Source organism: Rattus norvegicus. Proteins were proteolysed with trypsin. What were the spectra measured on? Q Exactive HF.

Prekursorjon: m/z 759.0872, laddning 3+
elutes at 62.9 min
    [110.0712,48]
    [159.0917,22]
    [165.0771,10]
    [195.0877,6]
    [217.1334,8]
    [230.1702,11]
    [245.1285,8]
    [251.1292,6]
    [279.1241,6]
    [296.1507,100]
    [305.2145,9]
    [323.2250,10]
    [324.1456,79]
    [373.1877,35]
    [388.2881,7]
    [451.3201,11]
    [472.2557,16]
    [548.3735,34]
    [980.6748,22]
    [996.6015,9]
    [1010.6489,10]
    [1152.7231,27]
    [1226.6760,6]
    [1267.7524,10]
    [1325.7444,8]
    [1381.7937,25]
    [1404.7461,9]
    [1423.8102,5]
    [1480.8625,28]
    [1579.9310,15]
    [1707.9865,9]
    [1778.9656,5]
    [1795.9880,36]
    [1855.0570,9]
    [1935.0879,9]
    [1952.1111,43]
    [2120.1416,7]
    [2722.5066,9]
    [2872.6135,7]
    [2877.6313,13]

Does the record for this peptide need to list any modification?
Yes, it carries a TMTpro tag on K12 and a TMTpro tag on K14.

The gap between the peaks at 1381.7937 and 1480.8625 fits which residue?
Gap: 99.0688 | Match: valine (V) | Residue mass: 99.0684

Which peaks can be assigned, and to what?
296.1507: a2+, 324.1456: b2+, 110.0712: H immonium, 1952.1111: y12+, 373.1877: internal PFQ, 548.3735: y2+, 1480.8625: y8+, 1152.7231: y5+, 1381.7937: y7+, 980.6748: y3+, 159.0917: W immonium, 472.2557: internal PFQV, 1579.9310: y9+, 451.3201: y1+, 1267.7524: y6+, 305.2145: intact tag, 1855.0570: y11+, 1935.0879: y12-NH3+, 1707.9865: y10+, 245.1285: internal PF, 217.1334: internal PF-CO

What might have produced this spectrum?
1) HWPFQVVNDGDK[TMTpro]PK[TMTpro]: 99%

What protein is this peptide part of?
Heat shock 70 kDa protein 1B (Hspa1b, P0DMW1), residues 89 to 102.

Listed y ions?
y1, y2, y3, y5, y6, y7, y8, y9, y10, y11 and y12.

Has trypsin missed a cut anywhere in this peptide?
Missed cleavages: none.

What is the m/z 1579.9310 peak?
The ion y9+ gives the peak at m/z 1579.9310; it corresponds to the last 9 residues (VVNDGDKPK), charge 1+.